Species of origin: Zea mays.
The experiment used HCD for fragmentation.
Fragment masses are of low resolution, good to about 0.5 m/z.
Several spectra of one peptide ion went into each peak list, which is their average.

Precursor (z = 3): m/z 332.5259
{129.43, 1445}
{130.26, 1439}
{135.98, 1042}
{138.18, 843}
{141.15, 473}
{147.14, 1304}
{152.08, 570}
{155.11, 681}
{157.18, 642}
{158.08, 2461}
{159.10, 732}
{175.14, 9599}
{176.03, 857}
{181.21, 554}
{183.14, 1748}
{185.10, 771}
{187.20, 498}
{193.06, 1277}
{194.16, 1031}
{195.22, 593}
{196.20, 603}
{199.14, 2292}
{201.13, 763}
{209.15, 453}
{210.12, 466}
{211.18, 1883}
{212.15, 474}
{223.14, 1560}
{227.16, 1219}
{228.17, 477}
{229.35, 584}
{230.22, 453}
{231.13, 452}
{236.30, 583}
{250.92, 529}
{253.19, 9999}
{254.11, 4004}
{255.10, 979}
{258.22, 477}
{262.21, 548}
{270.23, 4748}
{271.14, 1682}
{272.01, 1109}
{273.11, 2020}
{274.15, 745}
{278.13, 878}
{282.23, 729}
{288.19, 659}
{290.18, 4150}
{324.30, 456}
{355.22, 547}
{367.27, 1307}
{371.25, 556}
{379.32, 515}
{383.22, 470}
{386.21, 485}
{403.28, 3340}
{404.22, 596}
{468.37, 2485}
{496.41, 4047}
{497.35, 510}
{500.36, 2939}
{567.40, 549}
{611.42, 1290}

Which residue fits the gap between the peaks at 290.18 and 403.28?
The gap is 113.10, which matches leucine or isoleucine (L/I), residue mass 113.08.

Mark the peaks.
y1-H2O 157.18; y1-NH3 158.08; y1 175.14; b2-NH3 253.19; b2 270.23; y2-NH3 273.11; y2 290.18; b3 367.27; y3-NH3 386.21; y3 403.28; y3 iso1 404.22; b4 496.41; b4 iso1 497.35; y4 500.36

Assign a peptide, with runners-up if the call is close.
* LRPEPIDR [0.99]

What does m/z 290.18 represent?
The signal at m/z 290.18 corresponds to y2, namely the last 2 residues (DR), charge 1+.

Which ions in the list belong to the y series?
y1, y2, y3 and y4.